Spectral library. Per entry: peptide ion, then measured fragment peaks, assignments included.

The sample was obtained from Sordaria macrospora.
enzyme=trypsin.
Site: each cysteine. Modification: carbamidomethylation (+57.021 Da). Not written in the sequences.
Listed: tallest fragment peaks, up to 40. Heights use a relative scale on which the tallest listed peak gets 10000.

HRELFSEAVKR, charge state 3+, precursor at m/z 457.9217
102.053 / 432
110.072 / 842 immonium H
120.081 / 2581 immonium F
129.102 / 1073
175.119 / 2327 y1
212.108 / 773 b3++
237.163 / 833 y4++
292.679 / 421 y5-H2O++
303.214 / 1066 y2
342.185 / 1295 b5++
371.703 / 355
376.695 / 921 b6-H2O++
385.702 / 1331 b6++
401.222 / 337
402.282 / 1676 y3
423.210 / 572 b3
436.225 / 397
441.217 / 651 b7-H2O++
450.222 / 1080 b7++
473.319 / 4043 y4
485.739 / 594 b8++
508.299 / 1780 a4
536.294 / 4226 b4
584.347 / 500 y5-H2O
587.326 / 522
602.363 / 2140 y5
655.366 / 5381 a5
671.383 / 364 y6-H2O
683.365 / 1316 b5
689.394 / 4834 y6
730.404 / 532
752.381 / 869 b6-H2O
770.385 / 439
801.431 / 399
836.456 / 486 y7
899.438 / 742 b7
970.467 / 391 b8
1234.687 / 592 y10
1353.735 / 2246
1371.745 / 10000 prec
Conf.: confident, 99%

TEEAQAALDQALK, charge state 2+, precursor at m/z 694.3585
101.071 / 861 immonium Q
102.055 / 523 immonium E
140.071 / 852
147.113 / 1327 y1
168.066 / 873
183.077 / 1033 internal EA-H2O
185.093 / 806
196.785 / 703
200.103 / 1393 internal AQ
201.088 / 529 internal EA
203.103 / 7666 a2
213.087 / 972 b2-H2O
231.098 / 10000 b2
259.093 / 594 internal EE
260.197 / 1035 y2
301.835 / 597
311.137 / 1876 internal EAQ-H2O
315.130 / 805 internal DQA
329.145 / 969 internal EAQ
331.234 / 1010 y3
342.130 / 986 b3-H2O
360.140 / 4314 b3
382.171 / 624
413.167 / 755 b4-H2O
428.215 / 805 internal ALDQ
431.176 / 2114 b4
442.267 / 655 y4-NH3
459.293 / 2396 y4
482.227 / 623
499.252 / 954
570.287 / 923
574.321 / 2947 y5
687.405 / 3689 y6
758.444 / 7266 y7
829.481 / 9717 y8
940.511 / 2529 y9-NH3
957.541 / 3730 y9
993.533 / 682
1028.577 / 4236 y10
1157.616 / 3835 y11
Conf.: confident, 99%

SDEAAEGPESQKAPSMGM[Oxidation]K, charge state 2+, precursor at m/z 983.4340
147.114 / 627 y1
201.088 / 752
203.066 / 2131 b2
210.026 / 498
254.115 / 510
287.172 / 635 y3-CH4SO
316.114 / 887 internal DEA
332.108 / 1856 b3
351.169 / 1191 y3
385.135 / 930 b4-H2O
395.157 / 564
403.145 / 2893 b4
456.174 / 641 b5-H2O
471.613 / 526
474.179 / 1159 b5
484.724 / 482
602.295 / 5196 y6-CH4SO
650.828 / 979
666.298 / 8674 y6
673.333 / 2626 y7-CH4SO
682.821 / 2359
737.330 / 3134 y7
786.377 / 883
804.360 / 622
865.423 / 1260 y8
951.931 / 10000
974.920 / 1105 prec-NH3++
1017.515 / 848
1080.496 / 984 y10
1081.525 / 846
1242.595 / 790
1243.615 / 1770
1283.555 / 1153 b13-NH3
1299.626 / 1122 y13-CH4SO
1300.622 / 5747
1301.562 / 4074
1306.624 / 2234 y12
1363.643 / 1732 y13
1364.633 / 5672
1564.715 / 1151
Conf.: fairly confident, 90%
Also possible: SDEAAEGPESQKAPSM[Oxidation]GMK [doubtful, 5%]